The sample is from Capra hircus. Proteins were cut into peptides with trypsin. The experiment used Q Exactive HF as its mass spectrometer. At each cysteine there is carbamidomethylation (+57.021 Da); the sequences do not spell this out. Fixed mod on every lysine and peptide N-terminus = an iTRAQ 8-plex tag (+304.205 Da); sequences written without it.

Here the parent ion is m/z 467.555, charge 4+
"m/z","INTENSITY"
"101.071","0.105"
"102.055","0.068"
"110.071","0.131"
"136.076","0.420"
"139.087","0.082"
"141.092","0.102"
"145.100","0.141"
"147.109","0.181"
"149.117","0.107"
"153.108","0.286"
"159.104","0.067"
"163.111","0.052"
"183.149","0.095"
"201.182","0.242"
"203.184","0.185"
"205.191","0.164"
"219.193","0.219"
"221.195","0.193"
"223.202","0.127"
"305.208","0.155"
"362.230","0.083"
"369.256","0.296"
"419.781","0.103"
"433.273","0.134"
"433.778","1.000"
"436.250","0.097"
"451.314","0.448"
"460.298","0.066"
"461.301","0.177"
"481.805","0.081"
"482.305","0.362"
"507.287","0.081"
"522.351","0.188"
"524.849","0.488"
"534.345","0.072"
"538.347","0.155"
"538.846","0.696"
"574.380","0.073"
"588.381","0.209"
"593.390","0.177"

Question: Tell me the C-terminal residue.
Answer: K, lysine.

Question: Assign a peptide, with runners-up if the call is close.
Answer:
1) KEPIVVAAK	99%

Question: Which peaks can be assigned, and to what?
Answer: 451.314 is y1, 522.351 is y2, 593.390 is y3, 369.256 is b1++, 433.778 is b2++, 482.305 is b3++, 538.846 is b4++, 588.381 is b5++, 102.055 is imm(E), 305.208 is tag ion

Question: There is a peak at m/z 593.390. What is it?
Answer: m/z 593.390 is labelled y3, which refers to the last 3 residues (AAK), charge 1+.

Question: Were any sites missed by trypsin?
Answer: 1, on the C-terminal side of K1.